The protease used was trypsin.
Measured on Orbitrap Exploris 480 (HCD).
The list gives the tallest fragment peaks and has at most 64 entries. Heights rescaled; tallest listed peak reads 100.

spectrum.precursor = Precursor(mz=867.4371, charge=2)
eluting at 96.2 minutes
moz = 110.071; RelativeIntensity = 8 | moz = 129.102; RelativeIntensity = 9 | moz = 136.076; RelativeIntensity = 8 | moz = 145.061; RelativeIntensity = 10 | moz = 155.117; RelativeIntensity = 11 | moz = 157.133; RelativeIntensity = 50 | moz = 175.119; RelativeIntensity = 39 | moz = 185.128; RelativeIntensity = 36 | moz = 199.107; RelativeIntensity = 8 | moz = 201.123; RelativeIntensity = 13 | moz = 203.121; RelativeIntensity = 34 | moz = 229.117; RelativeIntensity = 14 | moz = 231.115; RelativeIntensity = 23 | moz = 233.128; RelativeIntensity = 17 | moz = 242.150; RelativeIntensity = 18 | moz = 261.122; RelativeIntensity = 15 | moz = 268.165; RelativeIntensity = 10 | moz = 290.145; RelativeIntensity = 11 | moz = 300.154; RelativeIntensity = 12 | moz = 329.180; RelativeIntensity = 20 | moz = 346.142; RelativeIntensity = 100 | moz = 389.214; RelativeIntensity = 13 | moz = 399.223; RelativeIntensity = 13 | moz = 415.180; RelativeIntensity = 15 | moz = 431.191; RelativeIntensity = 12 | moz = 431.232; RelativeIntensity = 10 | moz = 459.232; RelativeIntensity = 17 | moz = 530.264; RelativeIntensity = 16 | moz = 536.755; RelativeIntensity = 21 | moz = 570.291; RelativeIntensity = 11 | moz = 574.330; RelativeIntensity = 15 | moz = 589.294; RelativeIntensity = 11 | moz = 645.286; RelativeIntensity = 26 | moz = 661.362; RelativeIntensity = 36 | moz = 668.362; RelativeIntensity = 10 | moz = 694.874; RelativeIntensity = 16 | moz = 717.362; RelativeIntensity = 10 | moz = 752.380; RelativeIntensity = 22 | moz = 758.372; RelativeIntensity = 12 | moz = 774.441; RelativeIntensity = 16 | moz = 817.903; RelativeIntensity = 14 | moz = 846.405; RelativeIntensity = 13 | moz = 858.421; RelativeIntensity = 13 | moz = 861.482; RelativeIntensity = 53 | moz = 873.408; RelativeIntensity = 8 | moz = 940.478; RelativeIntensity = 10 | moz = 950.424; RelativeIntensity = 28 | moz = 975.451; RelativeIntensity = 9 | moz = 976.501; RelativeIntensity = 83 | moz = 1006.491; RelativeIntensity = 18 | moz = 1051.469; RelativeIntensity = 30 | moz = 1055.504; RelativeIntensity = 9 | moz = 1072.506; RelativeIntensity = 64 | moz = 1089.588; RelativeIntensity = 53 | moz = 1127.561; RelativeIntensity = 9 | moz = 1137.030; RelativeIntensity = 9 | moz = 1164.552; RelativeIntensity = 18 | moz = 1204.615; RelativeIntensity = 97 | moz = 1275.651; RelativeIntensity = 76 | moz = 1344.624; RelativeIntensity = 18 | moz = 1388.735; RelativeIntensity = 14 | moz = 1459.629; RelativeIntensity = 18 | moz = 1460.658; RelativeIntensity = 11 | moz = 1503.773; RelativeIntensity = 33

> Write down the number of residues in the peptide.
It has 16 residues.

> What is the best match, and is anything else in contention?
1. VMDLADLDSLSGKVDR	high, 99%

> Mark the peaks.
internal SG (145.061), internal LA-CO (157.133), y1 (175.119), internal LA (185.128), internal SL (201.123), a2 (203.121), internal DL (229.117), b2 (231.115), y2 (290.145), internal DLA (300.154), b3 (346.142), y3 (389.214), internal DLAD (415.180), a4 (431.232), b4 (459.232), b5 (530.264), y5 (574.330), b6 (645.286), y6 (661.362), y13++ (694.874), y14++ (752.380), b7 (758.372), y7 (774.441), y15++ (817.903), y8 (861.482), b8 (873.408), y9 (976.501), b10-H2O (1055.504), y10 (1089.588), y11 (1204.615), y12 (1275.651), y13 (1388.735), y14 (1503.773)

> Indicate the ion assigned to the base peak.
Ion: b3. m/z: 346.142. Corresponds to the first 3 residues (VMD), charge 1+.